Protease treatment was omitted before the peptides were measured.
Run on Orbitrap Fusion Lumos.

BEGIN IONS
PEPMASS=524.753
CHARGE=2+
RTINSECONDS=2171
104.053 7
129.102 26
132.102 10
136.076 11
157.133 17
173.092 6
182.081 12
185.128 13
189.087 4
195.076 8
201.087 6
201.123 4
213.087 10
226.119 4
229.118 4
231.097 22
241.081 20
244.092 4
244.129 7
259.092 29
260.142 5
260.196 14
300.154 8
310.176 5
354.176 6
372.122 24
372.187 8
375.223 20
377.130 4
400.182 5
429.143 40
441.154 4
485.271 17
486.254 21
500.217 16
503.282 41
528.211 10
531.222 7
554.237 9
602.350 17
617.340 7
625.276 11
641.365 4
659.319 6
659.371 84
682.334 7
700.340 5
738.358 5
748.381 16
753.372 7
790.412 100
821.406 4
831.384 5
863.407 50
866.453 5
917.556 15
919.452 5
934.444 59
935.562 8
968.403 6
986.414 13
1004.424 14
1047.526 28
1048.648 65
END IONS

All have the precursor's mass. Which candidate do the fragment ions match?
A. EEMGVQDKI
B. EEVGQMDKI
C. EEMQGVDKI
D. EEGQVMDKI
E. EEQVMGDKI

The answer is A.

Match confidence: firm, 99%
Interpreted peaks:
y1 132.102
y2 260.196
y3 375.223
y4 503.282
y5 602.350
y6 659.371
y7 790.412
y8 919.452
b2 259.092
y4-H2O 485.271
y4-NH3 486.254
y6-H2O 641.365
b2-H2O 241.081
b3-H2O 372.122
b4-H2O 429.143
b5-H2O 528.211
a2 231.097
int(QD) 244.092
int(DK) 244.129
int(QDK) 372.187
int(GVQD) 400.182
imm(M) 104.053
Probable co-eluting peptide: IADMGHLKY/2 at m/z 524.27, with y1 182.081, b2 185.128, b3 300.154, y2 310.176, y5 617.340, b6 625.276, b7 738.358, y6 748.381, y7 863.407, b8 866.453, y8 934.444